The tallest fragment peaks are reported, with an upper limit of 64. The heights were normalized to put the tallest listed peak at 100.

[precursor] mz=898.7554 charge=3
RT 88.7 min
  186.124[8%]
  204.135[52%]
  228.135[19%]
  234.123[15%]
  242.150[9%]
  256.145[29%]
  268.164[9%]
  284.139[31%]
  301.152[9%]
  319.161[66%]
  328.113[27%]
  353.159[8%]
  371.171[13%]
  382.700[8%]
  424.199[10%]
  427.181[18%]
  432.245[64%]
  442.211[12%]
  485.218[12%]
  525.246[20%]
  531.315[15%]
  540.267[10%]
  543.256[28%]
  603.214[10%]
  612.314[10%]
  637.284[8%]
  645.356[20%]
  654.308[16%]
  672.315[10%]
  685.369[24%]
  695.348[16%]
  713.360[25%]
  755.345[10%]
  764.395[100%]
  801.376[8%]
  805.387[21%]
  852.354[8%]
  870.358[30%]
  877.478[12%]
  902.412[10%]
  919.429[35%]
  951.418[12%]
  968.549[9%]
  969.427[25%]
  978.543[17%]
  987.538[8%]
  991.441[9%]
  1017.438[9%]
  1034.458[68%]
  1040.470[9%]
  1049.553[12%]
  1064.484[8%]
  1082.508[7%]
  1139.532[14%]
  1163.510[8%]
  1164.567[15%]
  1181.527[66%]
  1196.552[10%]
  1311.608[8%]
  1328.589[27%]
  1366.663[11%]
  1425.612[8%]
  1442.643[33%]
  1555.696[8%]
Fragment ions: 186.124 -> y2-18; 204.135 -> y2; 228.135 -> LN internal; 256.145 -> PW-28 internal; 268.164 -> b3; 284.139 -> PW internal; 301.152 -> y3-18; 319.161 -> y3; 328.113 -> PDD internal; 353.159 -> PWS-18 internal; 371.171 -> PWS internal; 427.181 -> PDDV internal; 432.245 -> y4; 442.211 -> PWSA internal; 531.315 -> y5; 540.267 -> PDDVL internal; 543.256 -> PWSAT internal; 612.314 -> b6; 645.356 -> y6; 654.308 -> PDDVLN internal; 685.369 -> a7; 695.348 -> b7-18; 713.360 -> b7; 805.387 -> y7; 902.412 -> y8-17; 919.429 -> y8; 991.441 -> y17^2+; 1017.438 -> y9-17; 1034.458 -> y9; 1040.470 -> b10; 1139.532 -> b11; 1163.510 -> y10-18; 1181.527 -> y10; 1328.589 -> y11; 1366.663 -> b13; 1425.612 -> y12-17; 1442.643 -> y12
Ranking:
- GLPWSATPDDVLNFFDNC(cam)NVLDGK (0.99)
Elemental formula: C120H176N30O39S
Theoretical neutral mass: 2693.2432 Da
Share of listed intensity explained: 68%
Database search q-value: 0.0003
Source protein: RRM domain-containing protein (PSYICH_LOCUS14638, A0A9P0D8Q2)
Organism: Psylliodes chrysocephalus
Precursor neutral mass: 2693.244 Da
Stretches of unproven order: G1-P3, W4-A6, P8-D10, G23-K24

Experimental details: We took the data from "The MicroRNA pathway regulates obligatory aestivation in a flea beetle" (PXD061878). This one is from Psylliodes chrysocephalus. Experimental condition: material: whole body, adult females (pool of 4). The proteins were cleaved with trypsin. Fragmentation was carried out by HCD, with Q Exactive as the instrument.